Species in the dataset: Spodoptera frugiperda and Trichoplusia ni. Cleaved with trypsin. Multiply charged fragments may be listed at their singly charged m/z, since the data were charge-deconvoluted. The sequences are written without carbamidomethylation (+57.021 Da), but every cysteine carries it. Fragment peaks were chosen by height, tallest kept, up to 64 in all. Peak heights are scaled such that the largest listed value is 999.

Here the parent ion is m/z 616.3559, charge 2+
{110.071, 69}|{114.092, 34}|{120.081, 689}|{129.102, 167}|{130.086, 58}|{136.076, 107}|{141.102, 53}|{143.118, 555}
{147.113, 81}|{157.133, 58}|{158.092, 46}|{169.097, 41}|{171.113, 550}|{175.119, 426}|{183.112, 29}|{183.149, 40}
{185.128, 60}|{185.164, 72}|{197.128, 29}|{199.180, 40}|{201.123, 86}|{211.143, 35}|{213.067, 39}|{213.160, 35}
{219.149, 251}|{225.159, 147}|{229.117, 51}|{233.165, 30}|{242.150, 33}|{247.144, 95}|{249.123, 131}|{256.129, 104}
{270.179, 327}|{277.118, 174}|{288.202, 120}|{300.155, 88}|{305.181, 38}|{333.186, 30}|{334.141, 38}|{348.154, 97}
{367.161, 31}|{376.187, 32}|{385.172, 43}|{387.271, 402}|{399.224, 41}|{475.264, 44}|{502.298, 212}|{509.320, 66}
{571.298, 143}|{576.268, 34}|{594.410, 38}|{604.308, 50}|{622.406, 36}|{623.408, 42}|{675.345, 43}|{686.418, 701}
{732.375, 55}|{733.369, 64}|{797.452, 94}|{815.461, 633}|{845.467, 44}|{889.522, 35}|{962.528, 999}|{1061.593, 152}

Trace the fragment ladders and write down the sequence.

The precursor, m/z 616.3559 with charge state 2+, has neutral mass 1230.697 Da.

y series, C-terminal residue first, counted from water plus a proton (19.018):
y1 175.119: +156.101 = R
y2 288.202: +113.083 = L/I
y3 387.271: +99.069 = V
y4 502.298: +115.027 = D
y6 686.418: +184.120 = perhaps A + L/I (order unknown)
y7 815.461: +129.043 = E
y8 962.528: +147.067 = F
y9 1061.593: +99.065 = V
Remainder from the last y ion to MH+: 170.11 = perhaps A + V, or G + L/I (order unknown)

b series read N-terminus first; origin at a proton (1.007):
b2 171.113: +170.106 = perhaps A + V, or G + L/I (order unknown)
b3 270.179: +99.066 = V

What the steps support is [170.106 Da]VFE[184.120 Da]DVLR; they leave the rest open. I and L are not distinguished.

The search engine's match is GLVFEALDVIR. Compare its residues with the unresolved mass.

170.106 = GL (calculated 170.106)
184.120 = AL (calculated 184.121)
Calculated mass 1230.697 Da; observed 1230.697 Da.

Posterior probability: 0.99
Annotated peaks:
y(8) 962.528
y(6) 686.418
F immonium 120.081
y(7) 815.461
a(2) 143.118
b(2) 171.113
y(1) 175.119
y(3) 387.271
b(3) 270.179
internal-VF-CO 219.149
y(4) 502.298
internal-FE 277.118
y(9) 1061.593
internal-FE-CO 249.123
y(2) 288.202
internal-FEA 348.154
internal-VF 247.144
y(7)-H2O 797.452
internal-ALD 300.155
internal-LD-CO 201.123
internal-LV-CO 185.164
internal-AL 185.128
internal-AL-CO 157.133
internal-LD 229.117
y(1)-NH3 158.092
y(7)-H2O++ 399.224
internal-LV 213.160
internal-VFE 376.187